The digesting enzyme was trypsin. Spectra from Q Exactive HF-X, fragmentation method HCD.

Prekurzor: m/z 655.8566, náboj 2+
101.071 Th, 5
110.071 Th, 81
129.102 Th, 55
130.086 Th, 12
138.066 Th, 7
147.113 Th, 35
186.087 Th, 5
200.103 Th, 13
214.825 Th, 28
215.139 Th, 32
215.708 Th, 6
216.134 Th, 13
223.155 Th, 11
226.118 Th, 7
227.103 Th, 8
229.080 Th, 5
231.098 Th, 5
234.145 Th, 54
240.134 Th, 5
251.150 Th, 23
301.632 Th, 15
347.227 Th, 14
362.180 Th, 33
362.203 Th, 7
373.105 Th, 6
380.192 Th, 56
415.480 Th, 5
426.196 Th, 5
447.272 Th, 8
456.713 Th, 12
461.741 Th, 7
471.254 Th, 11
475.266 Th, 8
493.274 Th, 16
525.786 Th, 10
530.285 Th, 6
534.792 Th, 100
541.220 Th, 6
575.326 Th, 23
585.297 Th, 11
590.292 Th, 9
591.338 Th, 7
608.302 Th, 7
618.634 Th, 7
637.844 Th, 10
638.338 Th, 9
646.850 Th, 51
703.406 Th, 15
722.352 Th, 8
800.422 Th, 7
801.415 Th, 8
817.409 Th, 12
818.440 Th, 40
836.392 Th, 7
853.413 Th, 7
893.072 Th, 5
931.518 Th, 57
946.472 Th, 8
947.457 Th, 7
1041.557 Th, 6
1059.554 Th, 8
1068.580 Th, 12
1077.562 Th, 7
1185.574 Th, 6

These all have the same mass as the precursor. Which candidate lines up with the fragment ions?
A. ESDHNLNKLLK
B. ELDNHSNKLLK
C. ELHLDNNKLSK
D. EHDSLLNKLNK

C: ELHLDNNKLSK.

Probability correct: 0.99
Interpreted peaks: 110.071 H immonium; 129.102 y1-H2O; 130.086 y1-NH3; 147.113 y1; 215.139 a2; 216.134 y2-H2O; 223.155 int LH-CO; 234.145 y2; 251.150 int LH; 347.227 y3; 362.180 b3-H2O; 380.192 b3; 475.266 b4-H2O; 493.274 b4; 525.786 y9-H2O++; 530.285 b9-H2O++; 534.792 y9++; 590.292 b5-H2O; 591.338 y10++; 608.302 b5; 646.850 prec-H2O++; 703.406 y6; 722.352 b6; 800.422 y7-H2O; 801.415 y7-NH3; 818.440 y7; 836.392 b7; 931.518 y8; 946.472 b8-H2O; 947.457 b8-NH3; 1059.554 b9-H2O; 1068.580 y9; 1077.562 b9